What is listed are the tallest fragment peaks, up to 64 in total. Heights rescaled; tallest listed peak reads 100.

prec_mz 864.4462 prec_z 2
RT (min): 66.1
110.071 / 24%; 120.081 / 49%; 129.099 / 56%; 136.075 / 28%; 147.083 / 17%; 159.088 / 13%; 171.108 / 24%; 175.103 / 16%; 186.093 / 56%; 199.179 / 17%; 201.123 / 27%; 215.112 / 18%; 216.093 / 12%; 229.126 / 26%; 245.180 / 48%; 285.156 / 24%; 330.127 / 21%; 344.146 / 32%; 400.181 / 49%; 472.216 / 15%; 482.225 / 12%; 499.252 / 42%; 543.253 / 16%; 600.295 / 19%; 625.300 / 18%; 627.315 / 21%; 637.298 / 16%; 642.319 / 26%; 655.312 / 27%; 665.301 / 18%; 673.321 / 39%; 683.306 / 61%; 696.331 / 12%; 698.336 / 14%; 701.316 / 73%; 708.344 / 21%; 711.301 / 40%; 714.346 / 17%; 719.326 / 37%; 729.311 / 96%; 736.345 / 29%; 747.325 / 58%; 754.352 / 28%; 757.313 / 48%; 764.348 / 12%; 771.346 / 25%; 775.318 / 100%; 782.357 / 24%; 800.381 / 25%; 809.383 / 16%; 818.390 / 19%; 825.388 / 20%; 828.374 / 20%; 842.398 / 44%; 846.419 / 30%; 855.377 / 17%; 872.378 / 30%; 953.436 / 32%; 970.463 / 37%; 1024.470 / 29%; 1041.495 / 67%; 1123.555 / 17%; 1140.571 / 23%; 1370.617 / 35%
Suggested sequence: ANVDVTNQQAVDDLLL
P(correct): 99%
Runners-up: none
PTMs: none
Elemental formula: C73H122N20O28
Matched intensity: 28%
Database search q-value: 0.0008
Neutral mass: 1726.878 Da
Residues the ladder does not order: A1-V3
Ions assigned: 285.156 b3 | 400.181 b4 | 499.252 b5 | 600.295 b6 | 714.346 b7 | 842.398 b8 | 970.463 b9 | 1041.495 b10 | 1140.571 b11 | 1370.617 b13 | 482.225 b5-17 | 696.331 b7-18 | 825.388 b8-17 | 953.436 b9-17 | 1024.470 b10-17 | 1123.555 b11-17 | 330.127 int(VDD) | 344.146 int(DDL) | 472.216 int(TNQQ)

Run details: Digestion protease: trypsin.